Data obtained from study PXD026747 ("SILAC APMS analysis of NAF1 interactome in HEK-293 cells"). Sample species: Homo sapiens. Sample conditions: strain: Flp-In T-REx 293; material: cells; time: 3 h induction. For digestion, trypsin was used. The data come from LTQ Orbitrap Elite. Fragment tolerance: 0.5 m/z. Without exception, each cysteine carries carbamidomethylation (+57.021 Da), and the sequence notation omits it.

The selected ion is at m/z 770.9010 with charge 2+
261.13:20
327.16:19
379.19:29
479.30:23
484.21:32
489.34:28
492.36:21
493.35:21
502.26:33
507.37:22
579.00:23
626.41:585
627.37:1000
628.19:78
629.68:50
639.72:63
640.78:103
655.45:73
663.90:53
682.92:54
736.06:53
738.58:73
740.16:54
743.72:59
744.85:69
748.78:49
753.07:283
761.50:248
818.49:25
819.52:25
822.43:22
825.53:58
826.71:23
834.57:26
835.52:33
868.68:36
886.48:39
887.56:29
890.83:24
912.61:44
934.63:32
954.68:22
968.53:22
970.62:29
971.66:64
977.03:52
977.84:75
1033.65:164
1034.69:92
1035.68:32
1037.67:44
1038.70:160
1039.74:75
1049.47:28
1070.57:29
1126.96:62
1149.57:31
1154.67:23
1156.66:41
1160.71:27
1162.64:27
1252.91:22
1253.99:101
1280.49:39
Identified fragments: 379.19 = y3 +NNK[+4.0251]; 492.36 = y4 +L; 655.45 = y5 +Y; 825.53 = y7 +GI; 912.61 = y8 +S; 1156.66 = y10 +PF; 1253.99 = y11 +P; 627.37 = y11++; 886.48 = b9; 1049.47 = b10 +Y; 1162.64 = b11 +L; 761.50 = p-H2O++; 826.71 = y7 iso1
Best match: GTEPPFSGIYLNNK[+4.0251]
Assignment confidence: 99%
Mods: a SILAC label on K14 | Molecular formula: C70H101[2H]4N17O22 | Explained intensity: 35% | Backbone bonds with an ion: 7 of 13